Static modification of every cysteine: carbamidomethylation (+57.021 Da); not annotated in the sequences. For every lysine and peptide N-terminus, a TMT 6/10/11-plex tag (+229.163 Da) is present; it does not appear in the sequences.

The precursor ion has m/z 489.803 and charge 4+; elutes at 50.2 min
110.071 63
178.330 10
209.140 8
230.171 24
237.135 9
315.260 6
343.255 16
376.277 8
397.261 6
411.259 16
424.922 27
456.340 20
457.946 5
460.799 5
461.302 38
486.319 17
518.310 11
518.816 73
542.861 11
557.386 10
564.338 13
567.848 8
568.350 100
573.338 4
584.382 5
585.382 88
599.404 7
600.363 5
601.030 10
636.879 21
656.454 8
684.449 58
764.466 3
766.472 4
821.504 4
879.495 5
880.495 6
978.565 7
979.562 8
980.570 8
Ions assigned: 376.277 -> y1 +K; 564.338 -> y3 +GM; 461.302 -> y4 2+ +K; 518.816 -> y5 2+ +D; 568.350 -> y6 2+ +V; 636.879 -> y7 2+ +H; 424.922 -> y7 3+; 457.946 -> y8 3+ +V; 343.255 -> b1 +I; 456.340 -> b2 +L; 585.382 -> b3 +E; 684.449 -> b4 +V; 821.504 -> b5 +H; 411.259 -> b5 2+; 518.310 -> b7 2+ +VD; 315.260 -> a1; 557.386 -> a3; 656.454 -> a4; 209.140 -> internal-VH-CO; 237.135 -> internal-VH; 110.071 -> imm. H; 230.171 -> whole tag
Top candidate: ILEVHVDKGMK - 99%
Modifications: only the fixed ones; Monoisotopic mass: 1955.1846 Da; Backbone bonds with an ion: 9 of 10; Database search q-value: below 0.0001; Organism: Homo sapiens; Residues whose order the peaks leave open: G9-M10

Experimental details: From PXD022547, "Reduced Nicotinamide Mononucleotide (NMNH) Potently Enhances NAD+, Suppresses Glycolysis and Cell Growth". Sample from Homo sapiens. Peptides were generated by digestion with trypsin. The measurements used Orbitrap Fusion Lumos as the mass spectrometer and HCD for fragmentation.